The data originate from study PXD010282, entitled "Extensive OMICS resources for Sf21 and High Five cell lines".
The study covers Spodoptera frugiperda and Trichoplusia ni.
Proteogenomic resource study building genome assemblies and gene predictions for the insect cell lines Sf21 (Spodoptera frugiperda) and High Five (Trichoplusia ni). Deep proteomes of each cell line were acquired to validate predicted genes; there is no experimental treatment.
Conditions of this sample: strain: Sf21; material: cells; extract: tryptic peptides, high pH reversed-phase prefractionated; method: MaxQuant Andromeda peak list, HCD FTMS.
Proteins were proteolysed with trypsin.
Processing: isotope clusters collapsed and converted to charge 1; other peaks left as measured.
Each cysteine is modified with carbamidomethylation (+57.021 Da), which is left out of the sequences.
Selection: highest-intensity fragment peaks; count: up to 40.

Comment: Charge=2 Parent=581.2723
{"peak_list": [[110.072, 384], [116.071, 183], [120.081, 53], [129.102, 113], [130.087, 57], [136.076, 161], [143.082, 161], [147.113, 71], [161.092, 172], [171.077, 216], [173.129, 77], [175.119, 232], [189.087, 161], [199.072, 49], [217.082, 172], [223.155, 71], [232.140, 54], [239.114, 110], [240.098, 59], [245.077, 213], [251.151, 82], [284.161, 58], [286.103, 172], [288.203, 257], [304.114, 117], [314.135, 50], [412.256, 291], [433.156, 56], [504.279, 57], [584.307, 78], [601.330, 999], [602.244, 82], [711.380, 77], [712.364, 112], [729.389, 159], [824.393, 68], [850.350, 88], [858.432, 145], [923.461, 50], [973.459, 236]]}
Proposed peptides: {"STDEQPSELR": "very strong"}
Mods: none
Chemical formula: C46H76N14O21
Precursor error: -0.8 ppm
Explained intensity: 62%
Bond coverage: 7 of 9
Species: Spodoptera frugiperda
Observed mass: 1160.530 Da
Residues whose order the peaks leave open: S1-T2, S7-E8
Matched peaks:
mz,ion
161.092,a2
171.077,b2-H2O
175.119,y1
189.087,b2
199.072,internal TD-H2O
217.082,internal TD
245.077,internal DE
286.103,b3-H2O
288.203,y2
304.114,b3
314.135,internal PSE
433.156,b4
504.279,y4
584.307,y5-NH3
601.330,y5
711.380,y6-H2O
712.364,y6-NH3
729.389,y6
858.432,y7
973.459,y8